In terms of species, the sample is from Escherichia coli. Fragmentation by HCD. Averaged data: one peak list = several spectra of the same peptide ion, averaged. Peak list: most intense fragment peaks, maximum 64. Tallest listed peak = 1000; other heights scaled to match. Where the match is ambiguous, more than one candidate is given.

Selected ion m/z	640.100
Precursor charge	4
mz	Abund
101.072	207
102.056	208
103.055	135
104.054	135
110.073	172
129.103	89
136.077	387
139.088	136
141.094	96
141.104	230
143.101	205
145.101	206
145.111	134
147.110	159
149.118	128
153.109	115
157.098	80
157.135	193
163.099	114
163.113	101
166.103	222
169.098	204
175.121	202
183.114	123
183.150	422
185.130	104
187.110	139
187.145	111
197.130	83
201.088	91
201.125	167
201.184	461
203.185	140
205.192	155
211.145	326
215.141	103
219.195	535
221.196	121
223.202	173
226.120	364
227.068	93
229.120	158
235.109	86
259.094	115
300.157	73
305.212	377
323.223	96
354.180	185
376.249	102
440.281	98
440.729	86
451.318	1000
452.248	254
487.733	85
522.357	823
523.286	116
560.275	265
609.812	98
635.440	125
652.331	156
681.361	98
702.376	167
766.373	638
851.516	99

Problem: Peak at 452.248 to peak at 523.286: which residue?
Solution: For a gap of 71.038, the match is alanine (A), with residue mass 71.037.

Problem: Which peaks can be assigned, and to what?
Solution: {"y1": 451.318, "y2": 522.357, "y3": 635.440, "y5": 851.516, "b1": 452.248, "b2": 523.286, "b3": 652.331, "b4": 766.373, "b4-CH4SO": 702.376, "int. DLA": 300.157, "int. PQQ": 354.180, "int. PQQVLD": 681.361, "Imm-Q": 101.072, "Imm-E": 102.056, "Imm-M": 104.054, "tag ion": 305.212}

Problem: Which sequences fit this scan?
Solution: (itraq8)-M(ox)AENPQQVLDFLTDLAK(itraq8)
Assignment confidence: 99%